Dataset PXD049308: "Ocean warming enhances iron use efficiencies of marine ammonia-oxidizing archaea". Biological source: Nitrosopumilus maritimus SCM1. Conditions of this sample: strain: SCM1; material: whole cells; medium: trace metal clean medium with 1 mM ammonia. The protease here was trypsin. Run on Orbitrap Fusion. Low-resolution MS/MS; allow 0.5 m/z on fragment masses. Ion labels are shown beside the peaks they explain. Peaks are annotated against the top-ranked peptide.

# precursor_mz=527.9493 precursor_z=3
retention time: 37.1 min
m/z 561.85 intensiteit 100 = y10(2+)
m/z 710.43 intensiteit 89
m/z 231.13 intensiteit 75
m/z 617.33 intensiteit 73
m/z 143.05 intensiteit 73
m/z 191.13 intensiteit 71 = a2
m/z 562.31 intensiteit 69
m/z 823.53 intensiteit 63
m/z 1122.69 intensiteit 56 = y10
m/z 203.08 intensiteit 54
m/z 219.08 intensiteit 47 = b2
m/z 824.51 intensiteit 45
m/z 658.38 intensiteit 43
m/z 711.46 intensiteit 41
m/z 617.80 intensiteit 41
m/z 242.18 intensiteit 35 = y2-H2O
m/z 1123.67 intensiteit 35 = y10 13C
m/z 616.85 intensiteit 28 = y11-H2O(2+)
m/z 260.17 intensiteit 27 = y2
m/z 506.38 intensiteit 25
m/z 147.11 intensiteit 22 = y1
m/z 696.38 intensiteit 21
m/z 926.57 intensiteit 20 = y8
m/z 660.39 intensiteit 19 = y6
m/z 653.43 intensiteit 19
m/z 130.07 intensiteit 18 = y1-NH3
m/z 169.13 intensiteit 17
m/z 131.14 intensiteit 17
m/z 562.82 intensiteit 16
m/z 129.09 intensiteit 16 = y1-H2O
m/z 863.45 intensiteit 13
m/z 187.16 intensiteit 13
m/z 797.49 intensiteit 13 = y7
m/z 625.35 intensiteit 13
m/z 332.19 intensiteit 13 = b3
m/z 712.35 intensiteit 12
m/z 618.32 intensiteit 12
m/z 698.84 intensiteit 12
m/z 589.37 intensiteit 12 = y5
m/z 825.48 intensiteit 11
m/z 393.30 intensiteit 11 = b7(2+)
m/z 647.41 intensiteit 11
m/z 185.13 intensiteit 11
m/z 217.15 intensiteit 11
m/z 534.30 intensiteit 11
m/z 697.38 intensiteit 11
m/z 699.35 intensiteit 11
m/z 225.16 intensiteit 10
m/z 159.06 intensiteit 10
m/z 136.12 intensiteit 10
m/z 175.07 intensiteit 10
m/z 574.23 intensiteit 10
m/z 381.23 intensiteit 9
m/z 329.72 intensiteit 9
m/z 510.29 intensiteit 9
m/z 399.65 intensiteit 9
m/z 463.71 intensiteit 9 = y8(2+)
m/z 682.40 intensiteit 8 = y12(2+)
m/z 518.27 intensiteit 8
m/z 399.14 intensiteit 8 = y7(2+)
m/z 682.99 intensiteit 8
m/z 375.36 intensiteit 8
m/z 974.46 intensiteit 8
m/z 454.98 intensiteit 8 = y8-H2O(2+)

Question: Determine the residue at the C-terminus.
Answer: Lysine (K).

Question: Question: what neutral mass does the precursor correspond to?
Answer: From (m/z − 1.00728) × 3 we get 1580.826 Da.

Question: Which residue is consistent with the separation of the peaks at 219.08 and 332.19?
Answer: The residue matching the gap of 113.11 is leucine or isoleucine (L/I), residue mass 113.08.

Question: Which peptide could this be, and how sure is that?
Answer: SMIQPVEHALSELK
Assignment confidence: firm, 99%